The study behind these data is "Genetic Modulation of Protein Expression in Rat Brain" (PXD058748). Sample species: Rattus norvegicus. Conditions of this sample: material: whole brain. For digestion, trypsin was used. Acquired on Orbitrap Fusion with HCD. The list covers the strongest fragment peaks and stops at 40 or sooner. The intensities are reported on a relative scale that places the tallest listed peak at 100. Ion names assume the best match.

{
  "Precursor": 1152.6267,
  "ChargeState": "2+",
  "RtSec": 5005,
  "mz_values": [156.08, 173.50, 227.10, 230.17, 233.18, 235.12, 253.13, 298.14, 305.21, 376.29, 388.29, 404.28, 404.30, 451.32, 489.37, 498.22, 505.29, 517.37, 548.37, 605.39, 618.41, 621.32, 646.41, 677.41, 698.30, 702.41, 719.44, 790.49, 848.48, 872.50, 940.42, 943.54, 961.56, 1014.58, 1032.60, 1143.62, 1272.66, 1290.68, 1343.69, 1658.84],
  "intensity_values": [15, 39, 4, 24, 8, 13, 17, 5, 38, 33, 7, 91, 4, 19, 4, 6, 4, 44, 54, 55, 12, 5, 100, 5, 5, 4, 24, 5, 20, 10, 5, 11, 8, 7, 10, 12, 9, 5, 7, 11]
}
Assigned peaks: 451.32 y1, 548.37 y2, 605.39 y3, 719.44 y4, 848.48 y5, 961.56 y6, 1032.60 y7, 1290.68 y9, 1658.84 y13, 404.28 b1, 517.37 b2, 646.41 b3, 872.50 b5, 943.54 b6, 1014.58 b7, 1143.62 b8, 1272.66 b9, 1343.69 b10, 702.41 y4-NH3, 376.29 a1, 489.37 a2, 618.41 a3, 227.10 internal EP, 298.14 internal PEA, 498.22 internal PEAAE, 305.21 whole tag
Plausible peptides:
  (+304.21)-VLEPEAAEEALENGPK(+304.21) [confident, 99%]
Modifications: a TMTpro tag on the N-terminus and a TMTpro tag on K16 | Precursor error: -5.1 ppm | Backbone bonds with an ion: 14 of 15 | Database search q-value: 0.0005 | Source protein: Golgi resident protein GCP60 (Acbd3, Q7TNY6) | Protein positions: 345-360 | Organism: Rattus norvegicus